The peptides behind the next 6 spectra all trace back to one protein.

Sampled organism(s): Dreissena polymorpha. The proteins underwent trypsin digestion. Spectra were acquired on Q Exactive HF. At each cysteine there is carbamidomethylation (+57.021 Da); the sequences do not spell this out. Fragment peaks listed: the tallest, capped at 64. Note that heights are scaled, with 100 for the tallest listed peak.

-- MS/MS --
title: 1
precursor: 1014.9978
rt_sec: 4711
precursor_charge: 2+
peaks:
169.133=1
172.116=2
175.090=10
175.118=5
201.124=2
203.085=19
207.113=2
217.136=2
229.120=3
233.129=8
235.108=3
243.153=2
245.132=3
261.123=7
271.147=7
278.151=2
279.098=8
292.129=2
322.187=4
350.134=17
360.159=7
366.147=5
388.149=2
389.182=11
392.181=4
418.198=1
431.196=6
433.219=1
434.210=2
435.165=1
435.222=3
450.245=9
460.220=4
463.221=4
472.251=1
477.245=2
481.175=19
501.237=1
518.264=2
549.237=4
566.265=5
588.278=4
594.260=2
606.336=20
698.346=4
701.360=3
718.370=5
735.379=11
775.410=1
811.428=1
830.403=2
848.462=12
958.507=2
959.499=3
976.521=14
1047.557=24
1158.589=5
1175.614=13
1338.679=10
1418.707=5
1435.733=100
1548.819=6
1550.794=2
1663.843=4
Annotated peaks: y1 at 175.12 | y2 at 322.19 | y3 at 450.25 | y5 at 606.34 | y6 at 735.38 | y7 at 848.46 | y8 at 976.52 | y9 at 1047.56 | y10 at 1175.61 | y11 at 1338.68 | y12 at 1435.73 | y12^2 at 718.37 | y13 at 1548.82 | y14 at 1663.84 | b2 at 203.09 | b3 at 366.15 | b4 at 481.18 | b5 at 594.26 | y3-17 at 433.22 | y8-18 at 958.51 | y8-17 at 959.50 | y10-17 at 1158.59 | y12-17 at 1418.71 | a2 at 175.09 | a5 at 566.27 | int. DL-28 at 201.12 | int. AY-28 at 207.11 | int. DL at 229.12 | int. PY-28 at 233.13 | int. AY at 235.11 | int. PY at 261.12 | int. YD at 279.10 | int. YQ at 292.13 | int. AYD at 350.13 | int. PYQ at 389.18 | int. YDL at 392.18 | int. PYQA at 460.22 | int. AYDL at 463.22 | int. PYQAQ at 588.28 | int. PYQAQL at 701.36
Candidates:
- MAYDLPYQAQLEGVQFR (confidence 0.99)

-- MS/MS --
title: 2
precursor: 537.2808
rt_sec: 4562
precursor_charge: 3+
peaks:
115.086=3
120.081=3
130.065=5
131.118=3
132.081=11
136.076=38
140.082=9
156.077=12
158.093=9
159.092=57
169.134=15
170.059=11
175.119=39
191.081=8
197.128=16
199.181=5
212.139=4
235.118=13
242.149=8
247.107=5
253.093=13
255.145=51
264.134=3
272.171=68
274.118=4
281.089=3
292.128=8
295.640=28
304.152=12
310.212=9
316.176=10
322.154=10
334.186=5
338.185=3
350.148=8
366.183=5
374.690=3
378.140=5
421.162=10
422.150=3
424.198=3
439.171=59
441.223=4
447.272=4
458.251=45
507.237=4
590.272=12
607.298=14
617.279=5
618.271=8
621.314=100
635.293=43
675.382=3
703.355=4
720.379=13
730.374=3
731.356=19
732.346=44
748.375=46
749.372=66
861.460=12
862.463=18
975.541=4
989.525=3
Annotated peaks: y1 at 175.12 | y2 at 272.17 | y3 at 458.25 | y4 at 621.31 | y5 at 749.37 | y6 at 862.46 | y7 at 975.54 | b3 at 439.17 | b5 at 635.29 | b6 at 748.38 | b6^2 at 374.69 | b7 at 861.46 | b8 at 989.53 | y1-17 at 158.09 | y2-17 at 255.15 | y3-17 at 441.22 | y5-17 at 732.35 | b3-18 at 421.16 | b5-18 at 617.28 | a2 at 274.12 | a5 at 607.30 | a6 at 720.38 | int. PV-28 at 169.13 | int. PV at 197.13 | int. HP at 235.12 | int. LQ at 242.15 | int. DH at 253.09 | int. QY-28 at 264.13 | int. QY at 292.13 | int. PVL at 310.21 | int. YW-28 at 322.15 | int. HPV at 334.19 | int. YW at 350.15 | int. HPVL at 447.27 | imm Y at 136.08 | imm W at 159.09
Candidates:
- WDHPVLLQYWPR (confidence 0.99)

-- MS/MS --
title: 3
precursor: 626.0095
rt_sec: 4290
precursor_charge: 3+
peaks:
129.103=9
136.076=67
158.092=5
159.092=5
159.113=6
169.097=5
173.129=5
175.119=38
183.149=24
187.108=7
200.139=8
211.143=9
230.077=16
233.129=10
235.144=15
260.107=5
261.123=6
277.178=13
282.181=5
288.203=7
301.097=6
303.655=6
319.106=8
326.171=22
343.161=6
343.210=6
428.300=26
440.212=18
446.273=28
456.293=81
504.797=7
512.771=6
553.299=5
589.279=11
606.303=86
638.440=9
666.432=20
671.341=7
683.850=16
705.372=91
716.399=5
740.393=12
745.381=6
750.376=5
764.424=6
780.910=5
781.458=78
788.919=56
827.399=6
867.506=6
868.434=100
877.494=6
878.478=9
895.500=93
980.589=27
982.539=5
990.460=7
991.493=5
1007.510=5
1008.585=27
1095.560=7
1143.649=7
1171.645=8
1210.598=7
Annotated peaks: y1 at 175.12 | y2 at 288.20 | y4 at 446.27 | y5 at 606.30 | y5^2 at 303.66 | y6 at 705.37 | y7 at 868.43 | y9 at 1095.56 | y10 at 1210.60 | b3 at 343.21 | b4 at 456.29 | b5^2 at 277.18 | b6 at 666.43 | b7 at 781.46 | b8 at 895.50 | b9 at 1008.59 | b9^2 at 504.80 | b10 at 1171.65 | y1-17 at 158.09 | y5-17 at 589.28 | b7-17 at 764.42 | b8-18 at 877.49 | b8-17 at 878.48 | a4 at 428.30 | a6 at 638.44 | a8 at 867.51 | a9 at 980.59 | a10 at 1143.65 | int. VS-28 at 159.11 | int. VS-18 at 169.10 | int. IP-28 at 183.15 | int. VS at 187.11 | int. IP at 211.14 | int. DN at 230.08 | int. VC at 260.11 | int. CGT-18 at 301.10 | int. CGT at 319.11 | int. PLD at 326.17 | int. LDN at 343.16 | int. PLDN at 440.21 | int. PLDNL at 553.30 | imm Y at 136.08
Candidates:
- RVSIPLDNLYVCGTLR (confidence 0.99)

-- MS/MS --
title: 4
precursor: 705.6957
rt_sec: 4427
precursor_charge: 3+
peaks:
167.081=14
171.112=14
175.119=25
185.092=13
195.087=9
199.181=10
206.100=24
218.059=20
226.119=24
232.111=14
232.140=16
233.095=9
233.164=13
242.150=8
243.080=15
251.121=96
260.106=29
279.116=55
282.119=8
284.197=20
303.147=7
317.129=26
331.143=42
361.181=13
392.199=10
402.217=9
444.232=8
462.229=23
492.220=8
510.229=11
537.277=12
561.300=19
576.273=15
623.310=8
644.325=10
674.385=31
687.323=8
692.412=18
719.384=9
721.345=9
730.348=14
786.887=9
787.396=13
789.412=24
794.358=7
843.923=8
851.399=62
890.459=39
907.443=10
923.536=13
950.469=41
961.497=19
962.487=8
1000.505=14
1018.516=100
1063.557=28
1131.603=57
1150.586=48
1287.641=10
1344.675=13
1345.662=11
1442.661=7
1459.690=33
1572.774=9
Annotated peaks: y1 at 175.12 | y3 at 361.18 | y4 at 462.23 | y5 at 576.27 | y7 at 851.40 | y8 at 950.47 | y9 at 1063.56 | y10 at 1150.59 | y11 at 1287.64 | y11^2 at 644.33 | y12 at 1344.68 | y13 at 1459.69 | y13^2 at 730.35 | y14 at 1572.77 | y14^2 at 786.89 | b2 at 260.11 | b3 at 317.13 | y13-17 at 1442.66 | y13-18^2 at 721.35 | a2 at 232.11 | int. GHS at 282.12 | int. GLL at 284.20 | int. CGL at 331.14
Candidates:
- VCGLLLDGHSLVFQNTGER (confidence 0.99)

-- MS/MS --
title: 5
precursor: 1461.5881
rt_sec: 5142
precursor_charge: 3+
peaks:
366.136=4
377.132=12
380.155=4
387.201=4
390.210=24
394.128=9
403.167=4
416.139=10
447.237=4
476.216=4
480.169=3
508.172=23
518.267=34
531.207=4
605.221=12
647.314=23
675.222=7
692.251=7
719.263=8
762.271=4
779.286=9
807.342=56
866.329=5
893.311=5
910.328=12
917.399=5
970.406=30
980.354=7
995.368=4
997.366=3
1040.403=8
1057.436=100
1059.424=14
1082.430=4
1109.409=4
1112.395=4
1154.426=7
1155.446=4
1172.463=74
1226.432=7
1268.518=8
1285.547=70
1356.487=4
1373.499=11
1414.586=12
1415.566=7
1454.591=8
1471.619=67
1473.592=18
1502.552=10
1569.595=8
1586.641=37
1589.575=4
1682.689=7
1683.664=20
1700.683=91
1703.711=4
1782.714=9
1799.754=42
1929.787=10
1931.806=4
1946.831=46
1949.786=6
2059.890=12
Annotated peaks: y3 at 390.21 | y4 at 518.27 | y5 at 647.31 | y6 at 807.34 | y7 at 970.41 | y8 at 1057.44 | y9 at 1172.46 | y10 at 1285.55 | y11 at 1414.59 | y12 at 1471.62 | y13 at 1586.64 | y14 at 1700.68 | y15 at 1799.75 | y16 at 1946.83 | y17 at 2059.89 | b3 at 394.13 | b4 at 508.17 | b5 at 605.22 | b6 at 692.25 | b7 at 779.29 | b8 at 910.33 | b9 at 997.37 | b10 at 1112.40 | b11 at 1226.43 | b12 at 1373.50 | b13 at 1502.55 | b14 at 1589.58 | y8-17 at 1040.40 | y9-17 at 1155.45 | y10-17 at 1268.52 | y12-17 at 1454.59 | y13-17 at 1569.60 | y14-18 at 1682.69 | y14-17 at 1683.66 | y15-17 at 1782.71 | y16-17 at 1929.79 | b6-17 at 675.22 | b7-17 at 762.27 | b8-17 at 893.31 | b12-17 at 1356.49 | a3 at 366.14 | int. MMN at 377.13 | int. SWL at 387.20 | int. PSSM at 403.17 | int. NDGE at 416.14 | int. WLF at 447.24 | int. FVND at 476.22
Candidates:
- MMMNPSSMSDNFESGTSDTSWLFVNDGELDSYCEQNTR (confidence 0.99)

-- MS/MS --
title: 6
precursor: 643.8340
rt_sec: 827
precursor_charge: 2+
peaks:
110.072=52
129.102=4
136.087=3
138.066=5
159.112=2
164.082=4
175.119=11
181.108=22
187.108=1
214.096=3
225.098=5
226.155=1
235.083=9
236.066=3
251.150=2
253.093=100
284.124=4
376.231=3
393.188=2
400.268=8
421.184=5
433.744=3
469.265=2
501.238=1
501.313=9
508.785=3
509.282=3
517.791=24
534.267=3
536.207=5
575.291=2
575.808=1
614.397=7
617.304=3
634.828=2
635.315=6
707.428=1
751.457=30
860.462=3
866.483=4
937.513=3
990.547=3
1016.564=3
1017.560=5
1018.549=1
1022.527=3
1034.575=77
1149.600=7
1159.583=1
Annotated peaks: y1 at 175.12 | y3 at 400.27 | y4 at 501.31 | y5 at 614.40 | y6 at 751.46 | y6^2 at 376.23 | y7 at 866.48 | y7^2 at 433.74 | y8 at 937.51 | y8^2 at 469.27 | y9 at 1034.58 | y9^2 at 517.79 | y10 at 1149.60 | b2 at 253.09 | b4 at 421.18 | b5 at 536.21 | y9-18 at 1016.56 | y9-17 at 1017.56 | y9-18^2 at 508.79 | y9-17^2 at 509.28 | b2-18 at 235.08 | a2 at 225.10 | a4 at 393.19 | prec-18^2 at 634.83 | prec-17^2 at 635.32 | int. PK at 226.16 | int. HL at 251.15 | int. DPA at 284.12 | int. PADHL at 534.27 | imm H at 110.07
Candidates:
- HDPADHLTPKR (confidence 0.99)

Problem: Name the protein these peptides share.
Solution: Reelin (DPMN_131701, A0A9D4FR46).